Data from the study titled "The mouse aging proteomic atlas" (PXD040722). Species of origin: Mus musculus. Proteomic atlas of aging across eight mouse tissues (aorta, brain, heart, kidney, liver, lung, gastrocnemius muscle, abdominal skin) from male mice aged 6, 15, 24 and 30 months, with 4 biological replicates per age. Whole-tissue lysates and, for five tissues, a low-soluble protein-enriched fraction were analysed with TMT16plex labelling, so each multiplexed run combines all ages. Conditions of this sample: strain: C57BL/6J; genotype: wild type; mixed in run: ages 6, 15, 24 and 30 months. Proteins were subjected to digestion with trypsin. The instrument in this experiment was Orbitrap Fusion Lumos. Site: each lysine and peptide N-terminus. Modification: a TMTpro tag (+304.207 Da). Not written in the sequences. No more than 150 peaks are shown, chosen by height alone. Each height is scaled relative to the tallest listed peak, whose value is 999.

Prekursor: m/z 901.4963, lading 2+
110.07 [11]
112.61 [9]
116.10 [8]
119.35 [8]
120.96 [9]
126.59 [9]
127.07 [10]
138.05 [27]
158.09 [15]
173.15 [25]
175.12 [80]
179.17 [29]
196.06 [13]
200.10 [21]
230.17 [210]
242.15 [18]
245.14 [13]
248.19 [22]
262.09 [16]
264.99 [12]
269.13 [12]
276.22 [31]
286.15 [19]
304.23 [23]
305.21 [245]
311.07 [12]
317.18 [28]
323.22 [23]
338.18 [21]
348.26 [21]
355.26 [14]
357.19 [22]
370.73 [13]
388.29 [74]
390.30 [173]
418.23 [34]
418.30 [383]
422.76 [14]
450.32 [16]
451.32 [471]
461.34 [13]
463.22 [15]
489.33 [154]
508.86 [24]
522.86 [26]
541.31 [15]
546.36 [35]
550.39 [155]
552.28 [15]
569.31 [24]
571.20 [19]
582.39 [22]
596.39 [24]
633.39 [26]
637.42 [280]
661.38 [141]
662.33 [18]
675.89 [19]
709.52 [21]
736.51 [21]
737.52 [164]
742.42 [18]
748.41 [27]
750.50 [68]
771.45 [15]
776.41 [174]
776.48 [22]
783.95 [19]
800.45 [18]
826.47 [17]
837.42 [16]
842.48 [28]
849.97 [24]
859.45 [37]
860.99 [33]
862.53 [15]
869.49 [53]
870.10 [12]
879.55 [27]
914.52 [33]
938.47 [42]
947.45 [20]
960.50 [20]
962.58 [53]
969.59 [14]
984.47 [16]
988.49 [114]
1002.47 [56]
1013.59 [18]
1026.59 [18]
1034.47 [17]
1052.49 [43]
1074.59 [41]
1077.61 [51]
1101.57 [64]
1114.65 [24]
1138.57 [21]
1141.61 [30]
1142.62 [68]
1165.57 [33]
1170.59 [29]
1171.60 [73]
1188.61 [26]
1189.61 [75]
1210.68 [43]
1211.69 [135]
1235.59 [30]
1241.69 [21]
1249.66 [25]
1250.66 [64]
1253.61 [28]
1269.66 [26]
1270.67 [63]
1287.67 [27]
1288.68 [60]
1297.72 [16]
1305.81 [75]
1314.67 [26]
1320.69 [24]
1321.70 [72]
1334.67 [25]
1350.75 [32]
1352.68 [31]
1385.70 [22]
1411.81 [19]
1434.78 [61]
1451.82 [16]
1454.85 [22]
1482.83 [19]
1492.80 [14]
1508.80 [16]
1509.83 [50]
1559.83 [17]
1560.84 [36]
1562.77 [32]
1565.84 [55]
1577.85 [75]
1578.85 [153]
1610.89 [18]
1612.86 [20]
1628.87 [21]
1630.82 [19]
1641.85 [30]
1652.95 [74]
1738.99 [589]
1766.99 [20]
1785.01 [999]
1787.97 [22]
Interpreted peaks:
y1+: 451.32
y2+: 550.39
y3+: 637.42
y4+: 750.50
y5+: 879.55
y7+: 1141.61
b1+: 418.30
b2+: 489.33
b3+: 546.36
b4+: 661.38
b5+: 776.41
b7+: 1052.49
b8+: 1165.57
y6-CH4SO+: 962.58
y7-CH4SO+: 1077.61
y9-CH4SO+: 1249.66
y10-CH4SO+: 1320.69
b6-CH4SO+: 859.45
b7-CH4SO+: 988.49
b8-CH4SO+: 1101.57
b9-CH4SO+: 1188.61
b10-CH4SO+: 1287.67
a1+: 390.30
a2+: 461.34
a4+: 633.39
a5+: 748.41
precursor-CH4SO++: 869.49
tag ion: 305.21
Peptide call: LAGDDM[Oxidation]EISVK [99%]
Modified residues: oxidation on M6
Matched intensity: 36%
Bonds covered: 10 of 10
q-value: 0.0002
Protein match: Calpain-1 catalytic subunit (Capn1, O35350)
Position in protein: 553-563